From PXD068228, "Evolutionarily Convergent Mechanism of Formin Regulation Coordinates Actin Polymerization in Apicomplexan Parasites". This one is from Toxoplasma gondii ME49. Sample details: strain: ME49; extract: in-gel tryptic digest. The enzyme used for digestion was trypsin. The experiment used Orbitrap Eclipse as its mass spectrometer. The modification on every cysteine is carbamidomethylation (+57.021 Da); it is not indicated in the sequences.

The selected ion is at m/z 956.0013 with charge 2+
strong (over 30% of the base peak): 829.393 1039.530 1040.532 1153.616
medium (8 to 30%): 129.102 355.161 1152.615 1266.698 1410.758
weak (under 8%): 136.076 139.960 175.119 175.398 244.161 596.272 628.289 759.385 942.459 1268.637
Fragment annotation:
ion	m/z
y_1	175.119
b_7-H2O	628.289
b_8	759.385
y_10	829.393
y_12	1039.530
y_12 13C	1040.532
y_13	1152.615
Proposed peptide: ELTSASGLLPLPGGGSQGGGR - 90%
Modifications: none
Chemical formula: C80H135N25O29
Calculated monoisotopic mass: 1909.9858 Da
Intensity explained: 69%
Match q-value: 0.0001
Protein match: Uncharacterized protein (TGME49_313270, S8G2W7)
Location: 2189-2209
Observed mass: 1909.988 Da
Residues whose order the peaks leave open: E1-L8, P10-L11, P12-G20